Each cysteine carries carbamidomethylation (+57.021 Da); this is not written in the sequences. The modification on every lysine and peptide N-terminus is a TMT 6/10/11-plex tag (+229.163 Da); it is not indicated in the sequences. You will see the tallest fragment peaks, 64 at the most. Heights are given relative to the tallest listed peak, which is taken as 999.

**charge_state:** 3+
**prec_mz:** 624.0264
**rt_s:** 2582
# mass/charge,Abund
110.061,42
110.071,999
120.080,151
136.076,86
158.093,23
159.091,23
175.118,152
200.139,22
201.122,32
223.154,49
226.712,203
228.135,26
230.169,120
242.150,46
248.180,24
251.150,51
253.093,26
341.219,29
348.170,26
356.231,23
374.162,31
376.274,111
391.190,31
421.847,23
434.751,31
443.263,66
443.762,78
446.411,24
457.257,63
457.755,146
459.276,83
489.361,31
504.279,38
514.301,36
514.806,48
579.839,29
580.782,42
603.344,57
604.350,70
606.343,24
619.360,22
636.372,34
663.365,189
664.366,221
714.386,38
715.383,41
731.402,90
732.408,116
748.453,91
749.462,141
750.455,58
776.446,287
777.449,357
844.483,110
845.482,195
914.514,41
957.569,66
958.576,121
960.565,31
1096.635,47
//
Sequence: TQFGLHLLQVLSER, 0.99
Bonds covered: 11 of 13 | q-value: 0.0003
Peak annotations: {"H immonium": 110.071, "b5+": 776.446, "b4+": 663.365, "y1+": 175.118, "F immonium": 120.080, "intact tag": 230.169, "y7+": 844.483, "a5+": 748.453, "y6+": 731.402, "b2+": 459.276, "y8+": 957.569, "b6++": 457.257, "y5+": 603.344, "int. LH": 251.150, "int. LH-CO": 223.154, "int. LQ": 242.150, "y4+": 504.279, "int. LS": 201.122, "y3+": 391.190, "y3-NH3+": 374.162, "int. LQV": 341.219, "int. QV": 228.135, "b3+": 606.343, "y1-NH3+": 158.093, "int. QV-CO": 200.139}

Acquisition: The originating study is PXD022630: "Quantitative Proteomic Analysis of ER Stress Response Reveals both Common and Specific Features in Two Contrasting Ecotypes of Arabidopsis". Organism(s): Arabidopsis thaliana. Sample conditions: material: whole seedlings. Digest: trypsin. Instrument: Q Exactive (fragmentation by HCD).